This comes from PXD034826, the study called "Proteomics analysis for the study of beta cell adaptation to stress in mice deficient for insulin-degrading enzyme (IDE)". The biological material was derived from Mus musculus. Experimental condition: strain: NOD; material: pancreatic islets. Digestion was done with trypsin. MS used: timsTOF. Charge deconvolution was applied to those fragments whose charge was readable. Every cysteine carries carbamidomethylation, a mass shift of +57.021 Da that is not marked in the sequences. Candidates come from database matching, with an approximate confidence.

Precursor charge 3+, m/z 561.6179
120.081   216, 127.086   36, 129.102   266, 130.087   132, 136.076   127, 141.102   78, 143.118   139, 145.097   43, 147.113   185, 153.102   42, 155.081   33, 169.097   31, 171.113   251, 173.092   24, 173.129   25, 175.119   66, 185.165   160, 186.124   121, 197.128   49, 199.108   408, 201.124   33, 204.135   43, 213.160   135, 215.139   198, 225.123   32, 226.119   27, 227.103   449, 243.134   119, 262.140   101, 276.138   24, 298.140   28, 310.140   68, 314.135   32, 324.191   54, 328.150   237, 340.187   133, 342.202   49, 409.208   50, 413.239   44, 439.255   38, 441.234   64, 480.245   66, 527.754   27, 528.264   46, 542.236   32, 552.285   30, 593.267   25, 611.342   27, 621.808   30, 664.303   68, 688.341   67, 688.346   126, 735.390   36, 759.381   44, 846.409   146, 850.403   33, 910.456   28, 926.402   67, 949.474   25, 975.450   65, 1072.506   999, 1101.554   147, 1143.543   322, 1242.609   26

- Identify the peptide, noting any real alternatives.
  1) TPEIVAPESAHAAFDK - 99%

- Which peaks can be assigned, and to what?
  120.08 [immonium F], 129.10 [y1-H2O], 130.09 [y1-NH3], 141.10 [internal AP-CO], 147.11 [y1], 169.10 [internal AP], 171.11 [a2], 185.17 [internal IV-CO], 199.11 [b2], 213.16 [internal IV], 215.14 [internal EI-CO], 225.12 [internal EI-H2O], 227.10 [internal PE], 243.13 [internal EI], 262.14 [y2], 298.14 [internal APE], 310.14 [b3-H2O], 314.14 [internal PES], 324.19 [internal EIV-H2O], 328.15 [b3], 340.19 [internal PEI], 342.20 [internal EIV], 409.21 [y3], 413.24 [a4], 439.26 [internal PEIV], 441.23 [b4], 480.25 [y4], 527.75 [y10-H2O(2+)], 593.27 [internal PESAHA], 611.34 [b6], 621.81 [y12(2+)], 688.34 [y6], 759.38 [y7], 846.41 [y8], 975.45 [y9], 1072.51 [y10], 1143.54 [y11], 1242.61 [y12]

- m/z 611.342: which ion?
  The m/z 611.342 peak is b6, meaning the first 6 residues (TPEIVA), charge 1+.